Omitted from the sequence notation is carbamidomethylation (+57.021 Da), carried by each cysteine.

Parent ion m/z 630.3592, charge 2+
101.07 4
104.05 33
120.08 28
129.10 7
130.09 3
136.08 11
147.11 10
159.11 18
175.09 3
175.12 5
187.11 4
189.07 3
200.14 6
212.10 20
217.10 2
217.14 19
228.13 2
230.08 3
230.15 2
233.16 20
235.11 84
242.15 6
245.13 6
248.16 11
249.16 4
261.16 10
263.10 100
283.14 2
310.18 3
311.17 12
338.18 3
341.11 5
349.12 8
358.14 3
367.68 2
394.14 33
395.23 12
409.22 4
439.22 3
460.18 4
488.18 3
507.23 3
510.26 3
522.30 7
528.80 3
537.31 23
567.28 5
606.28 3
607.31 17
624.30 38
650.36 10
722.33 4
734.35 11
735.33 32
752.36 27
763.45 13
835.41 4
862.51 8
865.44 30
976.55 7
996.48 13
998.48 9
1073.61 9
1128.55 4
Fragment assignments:
- 175.12: y1+ +R
- 338.18: y2+ +Y
- 409.22: y3+ +A
- 522.30: y4+ +I
- 650.36: y5+ +Q
- 763.45: y6+ +L
- 862.51: y7+ +V
- 976.55: y8+ +N
- 1073.61: y9+ +P
- 537.31: y9++
- 187.11: b2+ +SV
- 528.80: y9-NH3++
- 159.11: a2+
- 101.07: immonium Q
- 136.08: immonium Y
Best hit: SVPNVLQIAYR (prob. 99%)
Chemical formula: C57H94N16O16; Calculated monoisotopic mass: 1258.7034 Da; Precursor error: +0.4 ppm; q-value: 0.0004; Neutral mass: 1258.704 Da; Order not fixed by the main ion series: S1-V2
Another precursor seems to contribute: DFMIQGGDFTK/2 at m/z 629.79, with y1+ 147.11, y2+ 248.16, b2+ 263.10, b3+ 394.14, y3+ 395.23, b4+ 507.23, y4+ 510.26, y5+ 567.28, y6+ 624.30, y7+ 752.36, y8+ 865.44, y9+ 996.48

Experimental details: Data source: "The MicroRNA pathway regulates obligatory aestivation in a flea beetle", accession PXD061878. Derived from Psylliodes chrysocephalus. Conditions of this sample: material: whole body, adult females (pool of 4). Proteolytic enzyme: trypsin. Instrument = Q Exactive; fragmentation = HCD.